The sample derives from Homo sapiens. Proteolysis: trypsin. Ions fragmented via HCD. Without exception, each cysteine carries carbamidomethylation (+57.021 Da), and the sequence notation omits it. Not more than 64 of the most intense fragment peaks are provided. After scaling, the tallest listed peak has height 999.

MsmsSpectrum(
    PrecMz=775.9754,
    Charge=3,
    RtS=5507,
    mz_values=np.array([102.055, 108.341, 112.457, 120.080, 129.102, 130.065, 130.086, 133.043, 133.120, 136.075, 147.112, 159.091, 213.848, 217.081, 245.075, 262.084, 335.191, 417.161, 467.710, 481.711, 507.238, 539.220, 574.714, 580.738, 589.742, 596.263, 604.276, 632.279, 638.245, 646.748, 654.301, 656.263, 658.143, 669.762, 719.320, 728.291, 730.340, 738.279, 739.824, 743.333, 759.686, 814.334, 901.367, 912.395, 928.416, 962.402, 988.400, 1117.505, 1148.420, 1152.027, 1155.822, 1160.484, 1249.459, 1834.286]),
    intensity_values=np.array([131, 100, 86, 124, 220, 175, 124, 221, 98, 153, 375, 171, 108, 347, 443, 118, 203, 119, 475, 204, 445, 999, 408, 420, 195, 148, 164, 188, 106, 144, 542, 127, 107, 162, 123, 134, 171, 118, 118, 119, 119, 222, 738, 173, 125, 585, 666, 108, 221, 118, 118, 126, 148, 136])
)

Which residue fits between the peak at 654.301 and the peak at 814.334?
Measured gap 160.033 versus residue mass 160.031: a match to cysteine (C) with carbamidomethylation.

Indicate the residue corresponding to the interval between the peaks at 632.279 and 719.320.
The match is serine (S): gap 87.041, residue mass 87.032.

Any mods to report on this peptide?
Yes, the peptide bears deamidation on N9.

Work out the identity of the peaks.
147.112: y1+ +K, 335.191: y3+ +ST, 507.238: y5+ +GD, 654.301: y6+ +F, 814.334: y7+ +C, 901.367: y8+ +S, 988.400: y9+ +S, 1148.420: y10+ +C, 574.714: y10++, 1249.459: y11+ +T, 245.075: b2+ +DE, 632.279: b5+ +LHH, 719.320: b6+ +S, 962.402: b8+ +GW, 481.711: b8++, 539.220: b9++ +N[+0.9840], 589.742: b10++ +T, 669.762: b11++ +C, 129.102: y1-H2O+, 130.086: y1-NH3+, 1160.484: b10-H2O+, 580.738: b10-H2O++, 217.081: a2+, 604.276: a5+, 262.084: int(TC), 102.055: immonium E, 120.080: immonium F, 133.043: immonium C(cam), 159.091: immonium W

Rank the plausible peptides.
DELHHSGWN[+0.9840]TCSSCFGDSTK, very high, 99%